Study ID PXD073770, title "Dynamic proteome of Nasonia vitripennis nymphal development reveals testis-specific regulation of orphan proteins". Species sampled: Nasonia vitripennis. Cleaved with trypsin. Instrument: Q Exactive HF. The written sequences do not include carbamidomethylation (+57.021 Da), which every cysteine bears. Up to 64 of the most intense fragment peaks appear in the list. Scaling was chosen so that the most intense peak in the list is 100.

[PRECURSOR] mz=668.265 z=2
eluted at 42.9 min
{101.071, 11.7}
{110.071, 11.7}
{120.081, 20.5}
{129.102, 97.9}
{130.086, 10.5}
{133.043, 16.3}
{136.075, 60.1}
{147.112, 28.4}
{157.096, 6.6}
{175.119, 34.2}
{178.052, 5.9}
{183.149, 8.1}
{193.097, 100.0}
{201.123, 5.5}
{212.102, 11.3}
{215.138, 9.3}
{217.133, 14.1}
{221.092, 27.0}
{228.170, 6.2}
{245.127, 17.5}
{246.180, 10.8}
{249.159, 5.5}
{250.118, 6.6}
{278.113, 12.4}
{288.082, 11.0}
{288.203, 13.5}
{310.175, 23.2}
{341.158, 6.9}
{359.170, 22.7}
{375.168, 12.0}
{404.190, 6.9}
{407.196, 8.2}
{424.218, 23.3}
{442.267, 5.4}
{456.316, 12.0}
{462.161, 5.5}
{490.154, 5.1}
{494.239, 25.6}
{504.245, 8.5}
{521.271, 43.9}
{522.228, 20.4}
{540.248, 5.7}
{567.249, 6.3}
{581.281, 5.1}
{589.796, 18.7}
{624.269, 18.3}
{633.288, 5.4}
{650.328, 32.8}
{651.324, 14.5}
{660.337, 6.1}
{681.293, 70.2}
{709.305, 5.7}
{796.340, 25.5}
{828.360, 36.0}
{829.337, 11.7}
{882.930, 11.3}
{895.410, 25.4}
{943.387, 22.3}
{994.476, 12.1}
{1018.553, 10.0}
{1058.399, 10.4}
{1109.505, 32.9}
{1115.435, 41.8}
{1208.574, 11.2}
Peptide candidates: {"GYGDDFGGYNDR": "99%"}
Formula: C57H74N16O22
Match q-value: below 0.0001
Protein's organism: Nasonia vitripennis
Precursor neutral mass: 1334.515 Da
Stretches of unproven order: G1-Y2, N10-D11
Peak assignments: {"120.081": "imm. F", "136.075": "imm. Y", "175.119": "y1", "193.097": "a2", "221.092": "b2", "250.118": "a3", "278.113": "b3", "288.082": "internal-GDD", "404.190": "y3", "490.154": "b5-H2O", "567.249": "y4", "624.269": "y5", "681.293": "y6", "828.360": "y7", "943.387": "y8", "1115.435": "y10"}
Further peaks fit a co-eluting peptide: KVDVVSCVMGSR/2 at m/z 668.84, with b2 228.170, b4 442.267, y6 709.305, y7 796.340, y8 895.410, y9 994.476, y10 1109.505, y11 1208.574